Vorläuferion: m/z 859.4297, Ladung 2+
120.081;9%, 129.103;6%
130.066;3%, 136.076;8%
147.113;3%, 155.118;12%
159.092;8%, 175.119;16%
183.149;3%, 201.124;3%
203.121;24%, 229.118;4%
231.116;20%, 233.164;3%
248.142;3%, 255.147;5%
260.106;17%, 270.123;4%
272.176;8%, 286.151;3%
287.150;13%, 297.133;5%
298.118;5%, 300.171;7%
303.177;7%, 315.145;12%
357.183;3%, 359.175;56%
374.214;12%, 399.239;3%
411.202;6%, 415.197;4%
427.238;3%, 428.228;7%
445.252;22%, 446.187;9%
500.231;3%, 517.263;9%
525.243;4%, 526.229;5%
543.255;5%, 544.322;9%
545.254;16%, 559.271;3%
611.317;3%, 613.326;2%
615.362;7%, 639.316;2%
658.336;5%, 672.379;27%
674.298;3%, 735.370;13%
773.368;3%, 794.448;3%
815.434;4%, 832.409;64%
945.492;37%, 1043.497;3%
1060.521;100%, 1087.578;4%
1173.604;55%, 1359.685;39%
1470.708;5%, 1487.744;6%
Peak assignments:
m/z 1060.521: y(10)
m/z 832.409: y(8)
m/z 359.175: b(3)
m/z 1173.604: y(11)
m/z 1359.685: y(12)
m/z 945.492: y(9)
m/z 672.379: y(7)
m/z 203.121: a(2)
m/z 445.252: y(4)
m/z 231.116: b(2)
m/z 260.106: internal-MQ
m/z 175.119: y(1)
m/z 545.254: b(4)
m/z 287.150: internal-QW-CO
m/z 735.370: y(13)-H2O++
m/z 374.214: y(3)
m/z 315.145: internal-QW
m/z 544.322: y(5)
m/z 517.263: a(4)
m/z 446.187: internal-MQW
m/z 159.092: immonium W
m/z 272.176: internal-WI-CO
m/z 428.228: y(4)-NH3
m/z 303.177: y(2)
m/z 300.171: internal-WI
m/z 615.362: y(6)
m/z 1487.744: y(13)
m/z 1470.708: y(13)-NH3
m/z 658.336: b(5)
m/z 543.255: internal-QWID
m/z 415.197: internal-WID
m/z 229.118: internal-ID
m/z 559.271: internal-MQWI
m/z 773.368: b(6)
m/z 1043.497: y(10)-NH3
m/z 201.124: internal-ID-CO
m/z 286.151: y(2)-NH3
Best match: VMQWIDIC(+57.02)GAVAAQR [99%]
Precursor error: +0.5 ppm
Explained intensity: 85%
Bonds covered: 13 of 14
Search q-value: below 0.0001
Protein: Thioesterase domain protein (MXAN_2590, Q1D964)
Protein's organism: Myxococcus xanthus
Measured neutral mass: 1716.845 Da

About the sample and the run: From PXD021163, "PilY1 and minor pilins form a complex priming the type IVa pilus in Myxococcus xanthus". Sampled organism(s): Myxococcus xanthus DK 1622. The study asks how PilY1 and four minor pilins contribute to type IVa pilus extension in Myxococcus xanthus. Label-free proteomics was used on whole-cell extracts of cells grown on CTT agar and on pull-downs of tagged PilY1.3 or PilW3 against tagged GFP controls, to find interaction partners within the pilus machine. Sample conditions: strain: DK1622 derivative. The proteins were cleaved with trypsin. Acquisition was done on Q Exactive.